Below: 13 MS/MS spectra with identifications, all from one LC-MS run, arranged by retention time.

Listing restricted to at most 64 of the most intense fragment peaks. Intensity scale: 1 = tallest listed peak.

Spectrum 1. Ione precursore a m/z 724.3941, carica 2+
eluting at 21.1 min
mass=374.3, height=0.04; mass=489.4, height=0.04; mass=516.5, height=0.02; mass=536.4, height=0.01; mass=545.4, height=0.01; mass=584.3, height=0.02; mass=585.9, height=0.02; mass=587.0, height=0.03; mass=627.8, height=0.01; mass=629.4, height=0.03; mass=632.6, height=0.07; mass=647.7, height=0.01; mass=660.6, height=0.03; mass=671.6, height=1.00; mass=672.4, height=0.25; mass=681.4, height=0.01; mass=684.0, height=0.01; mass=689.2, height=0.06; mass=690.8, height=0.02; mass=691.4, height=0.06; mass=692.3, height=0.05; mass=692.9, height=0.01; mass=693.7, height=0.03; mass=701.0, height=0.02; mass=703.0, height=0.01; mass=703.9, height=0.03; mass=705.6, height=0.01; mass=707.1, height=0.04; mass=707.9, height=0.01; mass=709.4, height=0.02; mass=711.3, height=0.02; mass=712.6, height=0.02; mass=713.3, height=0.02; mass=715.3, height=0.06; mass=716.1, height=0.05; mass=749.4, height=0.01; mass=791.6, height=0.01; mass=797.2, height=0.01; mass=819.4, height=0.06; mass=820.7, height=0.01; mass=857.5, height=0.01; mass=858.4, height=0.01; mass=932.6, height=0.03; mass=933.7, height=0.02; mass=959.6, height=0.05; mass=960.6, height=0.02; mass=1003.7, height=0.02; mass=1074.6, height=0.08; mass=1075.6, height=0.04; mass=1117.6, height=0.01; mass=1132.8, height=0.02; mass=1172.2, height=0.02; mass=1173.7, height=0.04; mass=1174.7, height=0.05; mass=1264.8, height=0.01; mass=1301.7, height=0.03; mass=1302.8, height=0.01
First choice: ALMEALKSDDVKK
P(correct): 99%
PTMs: none | Formula: C62H110N16O21S | Neutral mass: 1446.774 Da | Stretches of unproven order: A1-L2, E4-A5, S8-D9
Ions assigned:
1074.6,b10
632.6,y11^2
691.4,y6
819.4,y7
959.6,b9
489.4,y4
1173.7,b11
374.3,y3
1075.6,b10 iso1
1301.7,b12
932.6,y8
629.4,b6
1132.8,y10
933.7,y8 iso1
960.6,b9 iso1
1302.8,b12 iso1

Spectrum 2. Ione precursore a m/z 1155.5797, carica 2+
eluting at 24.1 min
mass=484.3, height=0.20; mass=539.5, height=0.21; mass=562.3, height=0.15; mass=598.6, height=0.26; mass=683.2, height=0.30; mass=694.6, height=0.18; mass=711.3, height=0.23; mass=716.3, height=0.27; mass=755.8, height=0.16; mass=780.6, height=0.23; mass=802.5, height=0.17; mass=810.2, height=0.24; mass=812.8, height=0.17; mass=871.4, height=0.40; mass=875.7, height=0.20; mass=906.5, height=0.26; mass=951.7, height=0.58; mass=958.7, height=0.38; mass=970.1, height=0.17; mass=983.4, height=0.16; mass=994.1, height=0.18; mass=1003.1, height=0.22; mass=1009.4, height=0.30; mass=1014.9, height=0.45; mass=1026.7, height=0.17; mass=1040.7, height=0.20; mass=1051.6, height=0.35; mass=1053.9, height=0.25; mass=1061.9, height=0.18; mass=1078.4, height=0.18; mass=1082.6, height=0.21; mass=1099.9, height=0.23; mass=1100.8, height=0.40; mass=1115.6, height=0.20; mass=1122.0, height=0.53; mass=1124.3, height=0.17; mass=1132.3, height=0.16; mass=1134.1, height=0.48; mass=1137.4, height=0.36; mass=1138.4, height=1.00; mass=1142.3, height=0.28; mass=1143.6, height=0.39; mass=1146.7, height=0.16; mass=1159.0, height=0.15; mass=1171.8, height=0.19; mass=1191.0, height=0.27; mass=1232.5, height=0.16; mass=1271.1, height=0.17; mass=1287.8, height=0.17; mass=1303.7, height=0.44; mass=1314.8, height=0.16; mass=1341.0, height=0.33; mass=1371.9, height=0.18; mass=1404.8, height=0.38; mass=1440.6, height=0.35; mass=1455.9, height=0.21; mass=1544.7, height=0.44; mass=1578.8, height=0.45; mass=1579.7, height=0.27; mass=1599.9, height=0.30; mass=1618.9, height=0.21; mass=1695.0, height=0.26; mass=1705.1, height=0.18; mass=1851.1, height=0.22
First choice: RSQILLC(+57.02)GGTGC(+57.02)TSSGSQTLVK
P(correct): 90%
PTMs: carbamidomethylation on C7 and carbamidomethylation on C12 | Formula: C93H164N30O34S2 | Neutral mass: 2309.145 Da | Stretches of unproven order: R1-Q3, G8-G11, G16-Q18, T19-V21
Ions assigned:
1578.8,b15
1303.7,b12
871.4,b7
1143.6,b11
1404.8,b13
1599.9,y16
1579.7,b15 iso1
906.5,y9
598.6,b5
711.3,b6
1851.1,b18
1082.6,b21^2
1115.6,a11
694.6,b6-17
970.1,y19^2
802.5,y8-17
1146.7,precursor-18^2

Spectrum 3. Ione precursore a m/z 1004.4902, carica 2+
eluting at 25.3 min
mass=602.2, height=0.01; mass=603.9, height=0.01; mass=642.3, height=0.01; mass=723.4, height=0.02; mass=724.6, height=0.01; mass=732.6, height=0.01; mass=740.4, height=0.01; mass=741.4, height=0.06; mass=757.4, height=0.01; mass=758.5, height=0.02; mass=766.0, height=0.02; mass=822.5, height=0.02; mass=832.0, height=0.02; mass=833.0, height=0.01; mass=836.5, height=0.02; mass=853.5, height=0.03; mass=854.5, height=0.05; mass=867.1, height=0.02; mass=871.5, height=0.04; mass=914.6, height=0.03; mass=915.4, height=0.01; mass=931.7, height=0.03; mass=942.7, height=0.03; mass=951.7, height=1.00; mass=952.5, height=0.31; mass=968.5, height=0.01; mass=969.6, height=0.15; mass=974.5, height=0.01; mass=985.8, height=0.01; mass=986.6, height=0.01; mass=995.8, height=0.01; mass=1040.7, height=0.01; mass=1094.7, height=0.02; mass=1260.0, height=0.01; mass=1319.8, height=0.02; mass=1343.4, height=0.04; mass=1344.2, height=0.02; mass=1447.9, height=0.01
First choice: HRYEVNDEYIQTLAEK
P(correct): 90%
PTMs: none | Formula: C88H134N24O30 | Neutral mass: 2006.966 Da | Stretches of unproven order: H1-D7, E8-E15
Ions assigned:
914.6,b7
931.7,b15^2
1094.7,y9
915.4,b7 iso1

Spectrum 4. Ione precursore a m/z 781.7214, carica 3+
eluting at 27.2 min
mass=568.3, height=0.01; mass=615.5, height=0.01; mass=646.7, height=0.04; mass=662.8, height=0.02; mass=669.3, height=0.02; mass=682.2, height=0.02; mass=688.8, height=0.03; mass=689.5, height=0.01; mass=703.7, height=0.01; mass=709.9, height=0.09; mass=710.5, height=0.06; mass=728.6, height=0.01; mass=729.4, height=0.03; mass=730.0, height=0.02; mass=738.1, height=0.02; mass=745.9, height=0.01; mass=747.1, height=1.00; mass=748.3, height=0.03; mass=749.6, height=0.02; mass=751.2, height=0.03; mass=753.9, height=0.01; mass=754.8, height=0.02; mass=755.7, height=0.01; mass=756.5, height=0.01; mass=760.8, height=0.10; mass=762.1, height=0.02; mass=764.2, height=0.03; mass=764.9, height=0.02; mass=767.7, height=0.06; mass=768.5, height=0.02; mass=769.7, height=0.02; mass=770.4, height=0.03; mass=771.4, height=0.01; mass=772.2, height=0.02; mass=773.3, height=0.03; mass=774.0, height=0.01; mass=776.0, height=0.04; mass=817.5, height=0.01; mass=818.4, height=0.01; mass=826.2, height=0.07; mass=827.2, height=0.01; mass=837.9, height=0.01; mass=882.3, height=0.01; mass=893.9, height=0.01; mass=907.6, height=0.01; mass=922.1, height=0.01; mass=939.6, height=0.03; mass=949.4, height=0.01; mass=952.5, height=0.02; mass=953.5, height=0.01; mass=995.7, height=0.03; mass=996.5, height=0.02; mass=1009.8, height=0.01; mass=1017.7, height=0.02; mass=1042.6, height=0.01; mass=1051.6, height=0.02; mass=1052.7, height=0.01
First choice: TDHLNEELVM(+15.99)TQEGLDNLKK
P(correct): 90%
PTMs: oxidation on M10 | Formula: C98H163N27O37S | Neutral mass: 2342.142 Da | Stretches of unproven order: T1-D2, H3-V9, M10-K20
Ions assigned:
709.9,y18^3
646.7,y11^2

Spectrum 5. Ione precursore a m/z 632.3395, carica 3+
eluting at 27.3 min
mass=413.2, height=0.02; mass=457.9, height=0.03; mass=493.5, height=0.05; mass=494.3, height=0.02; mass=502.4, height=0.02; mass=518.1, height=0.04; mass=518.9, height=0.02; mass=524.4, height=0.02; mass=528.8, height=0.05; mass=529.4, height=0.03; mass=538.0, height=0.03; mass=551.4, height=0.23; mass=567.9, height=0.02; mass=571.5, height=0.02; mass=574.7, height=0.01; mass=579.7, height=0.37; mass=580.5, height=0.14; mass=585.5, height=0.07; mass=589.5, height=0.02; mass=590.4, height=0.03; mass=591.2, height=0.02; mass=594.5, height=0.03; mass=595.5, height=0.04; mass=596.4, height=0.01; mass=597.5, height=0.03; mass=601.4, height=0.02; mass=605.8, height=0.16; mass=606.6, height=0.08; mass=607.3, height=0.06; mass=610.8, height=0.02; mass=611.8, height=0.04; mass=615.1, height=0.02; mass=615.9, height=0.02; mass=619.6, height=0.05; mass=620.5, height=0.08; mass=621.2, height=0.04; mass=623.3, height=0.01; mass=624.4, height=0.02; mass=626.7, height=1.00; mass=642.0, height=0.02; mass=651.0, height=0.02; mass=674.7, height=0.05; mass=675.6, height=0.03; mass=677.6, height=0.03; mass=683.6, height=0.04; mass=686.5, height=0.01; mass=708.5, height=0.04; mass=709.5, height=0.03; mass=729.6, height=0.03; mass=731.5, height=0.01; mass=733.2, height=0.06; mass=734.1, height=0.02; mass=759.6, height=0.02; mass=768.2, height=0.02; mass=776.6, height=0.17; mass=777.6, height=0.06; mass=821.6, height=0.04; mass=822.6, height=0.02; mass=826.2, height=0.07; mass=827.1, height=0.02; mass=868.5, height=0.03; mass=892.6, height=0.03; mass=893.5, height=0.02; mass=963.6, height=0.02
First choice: EDVSVQHHAALIAYLTK
P(correct): 99%
PTMs: none | Formula: C85H135N23O26 | Neutral mass: 1893.997 Da | Stretches of unproven order: E1-D2, S4-V5, H7-A9, A13-K17
Ions assigned:
626.7,precursor-18^3
776.6,y14^2
826.2,y15^2
619.6,y11^2
595.5,y5
683.6,y12^2
821.6,y7
708.5,y6
538.0,b10^2
594.5,b11^2
892.6,y8
709.5,y6 iso1
822.6,y7 iso1
893.5,y8 iso1
596.4,y5 iso1

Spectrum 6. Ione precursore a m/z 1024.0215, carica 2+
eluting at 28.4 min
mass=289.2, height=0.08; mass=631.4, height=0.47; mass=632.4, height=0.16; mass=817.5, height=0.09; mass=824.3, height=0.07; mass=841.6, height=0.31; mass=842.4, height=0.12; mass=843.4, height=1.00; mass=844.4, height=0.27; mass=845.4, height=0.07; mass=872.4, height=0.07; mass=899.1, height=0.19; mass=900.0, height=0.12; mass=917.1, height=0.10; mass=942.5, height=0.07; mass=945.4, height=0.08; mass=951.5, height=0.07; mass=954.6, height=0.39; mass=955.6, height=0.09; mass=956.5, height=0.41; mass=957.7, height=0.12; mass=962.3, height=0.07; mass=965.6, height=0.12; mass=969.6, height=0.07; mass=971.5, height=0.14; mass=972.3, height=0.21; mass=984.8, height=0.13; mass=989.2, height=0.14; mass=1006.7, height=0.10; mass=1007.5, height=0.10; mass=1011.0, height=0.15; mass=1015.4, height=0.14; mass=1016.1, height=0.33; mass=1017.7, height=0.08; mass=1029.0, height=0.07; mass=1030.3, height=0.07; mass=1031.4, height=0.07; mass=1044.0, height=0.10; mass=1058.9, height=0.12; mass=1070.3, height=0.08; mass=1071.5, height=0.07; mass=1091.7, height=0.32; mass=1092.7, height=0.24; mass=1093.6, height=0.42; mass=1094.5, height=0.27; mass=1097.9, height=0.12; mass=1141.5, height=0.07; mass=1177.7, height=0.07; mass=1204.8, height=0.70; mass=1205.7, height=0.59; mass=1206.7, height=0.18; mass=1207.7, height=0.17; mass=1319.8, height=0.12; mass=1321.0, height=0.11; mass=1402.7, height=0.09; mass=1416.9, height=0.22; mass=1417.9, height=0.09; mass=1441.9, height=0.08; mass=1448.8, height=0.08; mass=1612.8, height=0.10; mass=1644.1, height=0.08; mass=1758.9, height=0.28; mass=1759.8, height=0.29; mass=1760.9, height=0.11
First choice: LHANYELLHLPDNIDNR
P(correct): 99%
PTMs: none | Formula: C90H139N27O28 | Neutral mass: 2046.028 Da | Stretches of unproven order: L1-H2, A3-Y5, P11-D12, N13-D15, N16-R17
Ions assigned:
843.4,y7
1204.8,b10
1205.7,b10 iso1
631.4,y5
1093.6,y9
956.5,y8
954.6,b8
1091.7,b9
841.6,b7
1759.8,b15 iso1
1758.9,b15
844.4,y7 iso1
1094.5,y9 iso1
1092.7,b9 iso1
1416.9,b12
899.1,y15^2
1206.7,y10
1207.7,y10 iso1
632.4,y5 iso1
1015.4,precursor-18^2
1319.8,y11
957.7,y8 iso1
842.4,b7 iso1
1321.0,y11 iso1
955.6,b8 iso1
1417.9,b12 iso1
289.2,y2
1448.8,y12

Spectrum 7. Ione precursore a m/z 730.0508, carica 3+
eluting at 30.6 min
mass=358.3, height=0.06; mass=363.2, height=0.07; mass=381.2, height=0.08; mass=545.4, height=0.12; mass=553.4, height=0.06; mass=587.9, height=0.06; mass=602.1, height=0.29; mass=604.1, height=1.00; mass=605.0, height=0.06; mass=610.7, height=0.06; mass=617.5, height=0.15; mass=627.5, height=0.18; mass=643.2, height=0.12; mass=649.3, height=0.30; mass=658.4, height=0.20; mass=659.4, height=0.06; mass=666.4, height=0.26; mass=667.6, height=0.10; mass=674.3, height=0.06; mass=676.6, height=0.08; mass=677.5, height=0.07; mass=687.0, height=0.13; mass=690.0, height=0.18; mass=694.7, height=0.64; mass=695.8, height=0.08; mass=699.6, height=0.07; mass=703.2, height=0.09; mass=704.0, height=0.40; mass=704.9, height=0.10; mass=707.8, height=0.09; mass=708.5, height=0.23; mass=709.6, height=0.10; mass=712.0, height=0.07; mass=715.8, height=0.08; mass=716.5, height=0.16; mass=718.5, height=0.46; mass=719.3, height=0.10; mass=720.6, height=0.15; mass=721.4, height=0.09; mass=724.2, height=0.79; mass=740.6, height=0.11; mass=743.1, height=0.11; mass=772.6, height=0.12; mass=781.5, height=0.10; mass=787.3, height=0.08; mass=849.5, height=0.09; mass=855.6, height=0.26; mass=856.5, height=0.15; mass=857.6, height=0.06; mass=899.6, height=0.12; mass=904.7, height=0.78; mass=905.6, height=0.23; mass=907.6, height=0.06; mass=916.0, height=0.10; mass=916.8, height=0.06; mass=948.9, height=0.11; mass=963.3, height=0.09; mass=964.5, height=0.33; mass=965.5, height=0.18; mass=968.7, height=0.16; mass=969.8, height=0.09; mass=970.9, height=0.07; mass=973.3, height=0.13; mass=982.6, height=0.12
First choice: ENHPLLYDTHLDLGLVNPK
P(correct): 99%
PTMs: none | Formula: C99H154N26O30 | Neutral mass: 2187.131 Da | Stretches of unproven order: E1-H3, P4-L6, Y7-D8, T9-H10, G14-V16, N17-K19
Ions assigned:
604.1,y11^2
724.2,precursor-18^3
904.7,y16^2
649.3,y17^3 or b17^3
855.6,y8
627.5,y6
968.7,y9
856.5,y8 iso1
973.3,b17^2 or y17^2
982.6,b8
743.1,y13^2
740.6,y7
916.0,b16^2
781.5,b13^2
969.8,y9 iso1
849.5,b7-18
381.2,b3
363.2,b3-18
358.3,y3

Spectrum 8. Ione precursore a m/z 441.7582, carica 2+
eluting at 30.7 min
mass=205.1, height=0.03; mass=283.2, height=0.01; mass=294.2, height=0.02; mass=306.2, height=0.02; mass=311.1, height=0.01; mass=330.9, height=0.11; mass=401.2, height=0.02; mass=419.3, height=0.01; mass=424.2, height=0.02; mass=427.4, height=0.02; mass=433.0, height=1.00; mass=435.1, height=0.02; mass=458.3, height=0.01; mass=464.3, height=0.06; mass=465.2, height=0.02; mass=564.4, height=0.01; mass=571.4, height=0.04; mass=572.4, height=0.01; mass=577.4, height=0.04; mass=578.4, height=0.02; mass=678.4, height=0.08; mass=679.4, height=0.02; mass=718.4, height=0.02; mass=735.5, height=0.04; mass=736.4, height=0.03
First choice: FGTLGLFK
P(correct): 99%
PTMs: none | Formula: C44H67N9O10 | Neutral mass: 881.502 Da | Stretches of unproven order: G5-L6
Ions assigned:
433.0,precursor-18^2
330.9,y6-18^2
678.4,y6
464.3,y4
735.5,y7
571.4,b6-18
577.4,y5
205.1,b2
736.4,b7
679.4,y6 iso1
465.2,y4 iso1
294.2,y2
419.3,b4
572.4,b6-18 iso1

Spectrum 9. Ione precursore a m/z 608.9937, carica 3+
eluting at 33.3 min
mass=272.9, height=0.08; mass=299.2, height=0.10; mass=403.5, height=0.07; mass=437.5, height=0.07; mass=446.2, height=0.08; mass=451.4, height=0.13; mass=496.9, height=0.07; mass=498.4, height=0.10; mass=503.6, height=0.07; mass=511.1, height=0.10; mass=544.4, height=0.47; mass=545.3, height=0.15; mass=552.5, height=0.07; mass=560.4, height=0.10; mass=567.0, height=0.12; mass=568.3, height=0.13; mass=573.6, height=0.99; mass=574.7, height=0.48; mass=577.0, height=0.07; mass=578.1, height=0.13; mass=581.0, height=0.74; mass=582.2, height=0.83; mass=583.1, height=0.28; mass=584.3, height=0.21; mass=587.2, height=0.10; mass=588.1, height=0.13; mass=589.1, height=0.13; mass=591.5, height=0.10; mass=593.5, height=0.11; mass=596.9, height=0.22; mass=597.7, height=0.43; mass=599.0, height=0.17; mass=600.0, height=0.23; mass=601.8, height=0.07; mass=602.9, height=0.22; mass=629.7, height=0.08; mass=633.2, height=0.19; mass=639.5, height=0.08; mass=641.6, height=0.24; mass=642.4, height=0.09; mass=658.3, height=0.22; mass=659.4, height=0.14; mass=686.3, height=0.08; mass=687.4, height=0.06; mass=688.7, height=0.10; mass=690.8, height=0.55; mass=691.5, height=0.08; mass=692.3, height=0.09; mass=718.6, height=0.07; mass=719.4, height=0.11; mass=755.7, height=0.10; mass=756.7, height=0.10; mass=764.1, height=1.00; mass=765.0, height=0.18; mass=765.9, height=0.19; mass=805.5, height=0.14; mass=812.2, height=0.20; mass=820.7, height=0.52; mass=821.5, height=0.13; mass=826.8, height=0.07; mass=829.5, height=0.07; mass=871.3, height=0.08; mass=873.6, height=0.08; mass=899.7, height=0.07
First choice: ANLFGKLEFFNPGGSVK
P(correct): 99%
PTMs: none | Formula: C86H129N21O23 | Neutral mass: 1823.959 Da | Stretches of unproven order: A1-N2, G5-K6, L7-E8, P12-G13, G14-K17
Ions assigned:
764.1,y14^2
690.8,y13^2
820.7,y15^2
544.4,y6
597.7,y11^2
641.6,b11^2
658.3,y7
545.3,y6 iso1
805.5,y8
299.2,b3
511.1,b9^2
873.6,b8
272.9,y6^2
446.2,b4
718.6,b13^2
403.5,y8^2
437.5,b8^2

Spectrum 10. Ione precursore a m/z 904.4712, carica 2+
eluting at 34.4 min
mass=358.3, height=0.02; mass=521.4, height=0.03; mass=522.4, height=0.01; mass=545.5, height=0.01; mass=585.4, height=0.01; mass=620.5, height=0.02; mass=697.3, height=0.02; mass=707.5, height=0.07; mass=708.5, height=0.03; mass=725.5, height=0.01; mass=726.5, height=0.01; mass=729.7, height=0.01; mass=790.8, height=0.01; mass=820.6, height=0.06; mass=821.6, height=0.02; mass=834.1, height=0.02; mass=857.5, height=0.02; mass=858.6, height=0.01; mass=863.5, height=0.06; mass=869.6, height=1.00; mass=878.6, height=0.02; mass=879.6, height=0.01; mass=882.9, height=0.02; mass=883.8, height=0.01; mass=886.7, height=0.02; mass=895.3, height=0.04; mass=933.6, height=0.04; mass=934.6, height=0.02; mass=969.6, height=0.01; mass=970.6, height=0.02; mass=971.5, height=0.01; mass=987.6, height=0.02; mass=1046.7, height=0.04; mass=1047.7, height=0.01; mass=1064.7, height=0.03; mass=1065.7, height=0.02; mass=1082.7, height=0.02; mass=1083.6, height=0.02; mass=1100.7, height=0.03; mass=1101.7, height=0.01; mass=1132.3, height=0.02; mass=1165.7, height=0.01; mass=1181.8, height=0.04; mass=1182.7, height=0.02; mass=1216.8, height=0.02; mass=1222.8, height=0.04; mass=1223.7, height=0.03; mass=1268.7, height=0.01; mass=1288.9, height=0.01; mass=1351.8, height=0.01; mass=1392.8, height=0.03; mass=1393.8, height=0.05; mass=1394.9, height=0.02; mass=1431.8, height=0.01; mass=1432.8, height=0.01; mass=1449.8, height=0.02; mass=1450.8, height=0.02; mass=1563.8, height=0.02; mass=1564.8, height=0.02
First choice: LDLNEGTMILSVYNPK via the M+1 peak
P(correct): 90%
PTMs: none | Formula: C80H131N19O26S | Neutral mass: 1806.928 Da (M+1 peak) | Stretches of unproven order: L1-E5, G6-T7, P15-K16
Ions assigned:
707.5,y6
820.6,y7
1222.8,y11
933.6,y8
1046.7,y9-18
1223.7,y11 iso1
708.5,y6 iso1
1064.7,y9
521.4,y4
1100.7,b10
821.6,y7 iso1
1083.6,b10-17
620.5,y5
1563.8,b14
358.3,y3
970.6,b9-17
1065.7,y9 iso1
934.6,y8 iso1
1449.8,b13
1564.8,b14 iso1
987.6,b9
1450.8,b13 iso1
1101.7,b10 iso1
522.4,y4 iso1
971.5,b9-17 iso1

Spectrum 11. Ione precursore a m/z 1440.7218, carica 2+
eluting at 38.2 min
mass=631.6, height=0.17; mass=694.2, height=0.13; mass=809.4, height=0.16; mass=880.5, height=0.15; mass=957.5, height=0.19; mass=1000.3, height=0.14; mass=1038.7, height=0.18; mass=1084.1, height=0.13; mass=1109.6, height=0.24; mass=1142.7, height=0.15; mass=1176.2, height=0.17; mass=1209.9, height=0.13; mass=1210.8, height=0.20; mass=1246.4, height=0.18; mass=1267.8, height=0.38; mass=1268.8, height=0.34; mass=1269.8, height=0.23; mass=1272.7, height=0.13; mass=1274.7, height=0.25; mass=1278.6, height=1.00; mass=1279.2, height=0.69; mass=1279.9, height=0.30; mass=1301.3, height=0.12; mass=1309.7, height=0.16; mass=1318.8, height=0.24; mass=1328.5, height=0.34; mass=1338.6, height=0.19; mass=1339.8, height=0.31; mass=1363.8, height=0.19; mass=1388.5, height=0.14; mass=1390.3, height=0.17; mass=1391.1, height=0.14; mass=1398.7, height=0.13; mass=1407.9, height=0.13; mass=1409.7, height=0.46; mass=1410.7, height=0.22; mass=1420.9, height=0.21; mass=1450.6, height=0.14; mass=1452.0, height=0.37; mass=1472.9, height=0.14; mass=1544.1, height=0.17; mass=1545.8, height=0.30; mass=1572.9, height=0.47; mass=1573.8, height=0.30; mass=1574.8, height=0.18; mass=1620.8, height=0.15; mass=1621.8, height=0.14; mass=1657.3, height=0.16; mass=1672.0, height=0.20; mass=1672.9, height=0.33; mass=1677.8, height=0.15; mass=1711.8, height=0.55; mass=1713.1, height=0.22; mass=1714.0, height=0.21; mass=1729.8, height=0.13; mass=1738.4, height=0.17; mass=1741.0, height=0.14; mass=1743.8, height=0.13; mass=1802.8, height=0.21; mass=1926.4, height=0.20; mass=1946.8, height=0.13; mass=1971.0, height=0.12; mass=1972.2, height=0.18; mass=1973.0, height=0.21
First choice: ILVPMINEGIEVYAAGTASAADIDTAM(+15.99)K
P(correct): 99%
PTMs: oxidation on M27 | Formula: C125H206N30O43S2 | Neutral mass: 2879.429 Da | Stretches of unproven order: I1-V3, P4-E8, I10-E11, S19-A20, D22-K28
Ions assigned:
1278.6,y25^2
1572.9,y16
1409.7,y15
1267.8,y13
1268.8,y13 iso1
1573.8,y16 iso1
1109.6,y11
1410.7,y15 iso1
1210.8,y12
1672.0,y17
957.5,y19^2
1338.6,y14
1972.2,y20 iso1
1038.7,y10
809.4,y7
880.5,y8
1209.9,b11
1971.0,y20

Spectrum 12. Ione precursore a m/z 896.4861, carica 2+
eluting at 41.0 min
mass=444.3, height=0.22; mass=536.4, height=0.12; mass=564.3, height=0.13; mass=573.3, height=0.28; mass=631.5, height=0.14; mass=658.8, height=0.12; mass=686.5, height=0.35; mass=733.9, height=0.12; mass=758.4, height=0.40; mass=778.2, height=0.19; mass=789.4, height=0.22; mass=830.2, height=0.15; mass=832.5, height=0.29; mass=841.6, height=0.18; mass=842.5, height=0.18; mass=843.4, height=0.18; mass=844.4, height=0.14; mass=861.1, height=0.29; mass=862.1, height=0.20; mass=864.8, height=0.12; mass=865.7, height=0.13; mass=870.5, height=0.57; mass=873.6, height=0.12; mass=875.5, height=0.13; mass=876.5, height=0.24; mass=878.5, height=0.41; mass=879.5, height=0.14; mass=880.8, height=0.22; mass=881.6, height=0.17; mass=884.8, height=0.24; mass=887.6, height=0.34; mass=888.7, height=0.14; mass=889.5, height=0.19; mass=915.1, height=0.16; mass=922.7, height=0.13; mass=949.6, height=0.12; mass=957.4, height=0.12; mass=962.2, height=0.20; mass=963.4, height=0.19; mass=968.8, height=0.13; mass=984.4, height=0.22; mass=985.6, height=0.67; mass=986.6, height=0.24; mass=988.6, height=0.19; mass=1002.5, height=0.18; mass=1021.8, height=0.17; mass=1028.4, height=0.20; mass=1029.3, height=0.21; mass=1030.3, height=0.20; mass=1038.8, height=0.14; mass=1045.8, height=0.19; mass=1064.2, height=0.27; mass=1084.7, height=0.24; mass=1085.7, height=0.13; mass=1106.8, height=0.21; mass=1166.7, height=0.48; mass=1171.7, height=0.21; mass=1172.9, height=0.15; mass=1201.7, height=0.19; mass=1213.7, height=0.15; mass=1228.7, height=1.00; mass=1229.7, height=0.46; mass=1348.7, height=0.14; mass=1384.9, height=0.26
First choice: YLMGVGSVDALLEGVIR
P(correct): 99%
PTMs: none | Formula: C80H134N20O24S | Neutral mass: 1790.958 Da | Stretches of unproven order: Y1-L2, G4-V5, A10-L11, G14-R17
Ions assigned:
1228.7,y12
985.6,y9
870.5,y8
1229.7,y12 iso1
758.4,y15^2
686.5,y6
887.6,precursor-18^2
573.3,y5
1384.9,y14
1084.7,y10
986.6,y9 iso1
789.4,b8-18
444.3,y4
1171.7,y11
1201.7,b12-18
1172.9,y11 iso1
1348.7,b13
1085.7,y10 iso1
564.3,b5

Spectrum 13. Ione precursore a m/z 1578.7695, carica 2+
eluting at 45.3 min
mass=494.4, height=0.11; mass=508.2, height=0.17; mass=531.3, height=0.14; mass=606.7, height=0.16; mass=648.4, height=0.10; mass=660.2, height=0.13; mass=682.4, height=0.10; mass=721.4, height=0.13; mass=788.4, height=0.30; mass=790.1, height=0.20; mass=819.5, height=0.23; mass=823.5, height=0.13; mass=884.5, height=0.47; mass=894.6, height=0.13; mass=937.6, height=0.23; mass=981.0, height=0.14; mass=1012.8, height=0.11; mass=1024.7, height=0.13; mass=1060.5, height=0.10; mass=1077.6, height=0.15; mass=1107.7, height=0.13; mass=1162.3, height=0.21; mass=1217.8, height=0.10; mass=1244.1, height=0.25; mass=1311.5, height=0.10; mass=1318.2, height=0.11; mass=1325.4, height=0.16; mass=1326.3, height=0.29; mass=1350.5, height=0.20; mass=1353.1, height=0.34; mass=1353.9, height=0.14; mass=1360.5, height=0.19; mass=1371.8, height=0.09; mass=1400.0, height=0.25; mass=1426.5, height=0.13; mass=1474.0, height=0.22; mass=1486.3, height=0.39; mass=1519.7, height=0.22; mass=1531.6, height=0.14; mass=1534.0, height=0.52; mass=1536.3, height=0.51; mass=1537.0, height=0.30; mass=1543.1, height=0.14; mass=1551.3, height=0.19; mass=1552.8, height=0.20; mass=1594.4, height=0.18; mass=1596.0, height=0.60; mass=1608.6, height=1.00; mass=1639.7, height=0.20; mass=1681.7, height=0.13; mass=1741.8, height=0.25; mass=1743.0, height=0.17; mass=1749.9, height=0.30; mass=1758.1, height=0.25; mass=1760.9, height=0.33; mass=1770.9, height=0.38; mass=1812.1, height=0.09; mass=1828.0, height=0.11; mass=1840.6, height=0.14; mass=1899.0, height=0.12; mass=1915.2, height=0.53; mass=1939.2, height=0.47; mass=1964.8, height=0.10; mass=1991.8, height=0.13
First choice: YAASLPNVLTVLSGMSAMDQVADNISTMEK
P(correct): 90%
PTMs: none | Formula: C134H222N34O47S3 | Neutral mass: 3155.524 Da | Stretches of unproven order: Y1-A3, S4-L5, P6-L12, A17-M18, D19-Q20, V21-A22, D23-S26, T27-K30
Ions assigned:
1915.2,y18
1770.9,y16
788.4,a8
1326.3,y25^2
937.6,y8
1639.7,y15
1350.5,y12
1552.8,y14
508.2,y4
1107.7,y10
1426.5,y27^2
1012.8,b10-18
1828.0,y17

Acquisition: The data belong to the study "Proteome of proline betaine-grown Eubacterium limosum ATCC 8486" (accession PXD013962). The biological source of the sample is Eubacterium limosum. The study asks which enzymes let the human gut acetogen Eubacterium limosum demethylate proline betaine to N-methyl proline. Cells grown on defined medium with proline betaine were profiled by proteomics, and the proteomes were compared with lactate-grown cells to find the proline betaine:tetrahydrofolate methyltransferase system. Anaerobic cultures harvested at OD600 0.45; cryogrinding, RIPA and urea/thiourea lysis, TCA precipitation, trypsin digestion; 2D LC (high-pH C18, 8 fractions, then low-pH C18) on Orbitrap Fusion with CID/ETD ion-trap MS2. Experimental condition: strain: ATCC 8486; material: cells; medium: defined medium with 50 mM proline betaine; treatment: growth substrate proline betaine. Proteolytic enzyme: trypsin. What were the spectra measured on? Orbitrap Fusion. Fragments were measured at unit resolution, so match them within 0.5 m/z.